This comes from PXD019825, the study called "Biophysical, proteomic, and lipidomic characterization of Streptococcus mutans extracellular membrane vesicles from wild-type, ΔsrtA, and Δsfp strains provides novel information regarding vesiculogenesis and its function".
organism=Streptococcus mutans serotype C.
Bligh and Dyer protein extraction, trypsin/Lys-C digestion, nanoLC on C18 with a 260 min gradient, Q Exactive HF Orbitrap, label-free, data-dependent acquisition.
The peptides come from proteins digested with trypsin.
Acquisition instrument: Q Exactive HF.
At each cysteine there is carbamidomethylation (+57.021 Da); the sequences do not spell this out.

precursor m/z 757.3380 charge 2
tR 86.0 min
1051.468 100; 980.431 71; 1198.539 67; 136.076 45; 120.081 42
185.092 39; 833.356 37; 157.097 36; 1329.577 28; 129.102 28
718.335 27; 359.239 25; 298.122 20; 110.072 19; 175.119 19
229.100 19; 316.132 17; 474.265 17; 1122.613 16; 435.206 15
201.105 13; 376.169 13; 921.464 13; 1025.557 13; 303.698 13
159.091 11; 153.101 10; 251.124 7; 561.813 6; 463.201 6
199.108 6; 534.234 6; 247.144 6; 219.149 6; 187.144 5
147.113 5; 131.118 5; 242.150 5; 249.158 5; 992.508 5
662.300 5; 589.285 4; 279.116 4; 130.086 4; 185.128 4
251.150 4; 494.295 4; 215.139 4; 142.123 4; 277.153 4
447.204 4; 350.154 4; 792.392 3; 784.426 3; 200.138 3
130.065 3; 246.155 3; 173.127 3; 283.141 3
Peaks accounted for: {"y9": 1051.468, "y8": 980.431, "y10": 1198.539, "immonium F": 120.081, "b2": 185.092, "y7": 833.356, "a2": 157.097, "y11": 1329.577, "y6": 718.335, "y3": 359.239, "b3-H2O": 298.122, "y1": 175.119, "internal-PM": 229.100, "b3": 316.132, "y4": 474.265, "a4": 435.206, "internal-PM-CO": 201.105, "internal-PMF": 376.169, "b4": 463.201, "b5": 534.234, "internal-MF": 279.116, "internal-LA": 185.128, "internal-PMFA": 447.204, "internal-MFA": 350.154, "y2": 246.155}
Peptide: SPMFAFDEDDLAR
P(correct): 0.99
PTMs: none
Precursor error: +3.9 ppm
Share of listed intensity explained: 69%
Bond coverage: 10 of 12
Organism: Streptococcus mutans
Measured neutral mass: 1512.661 Da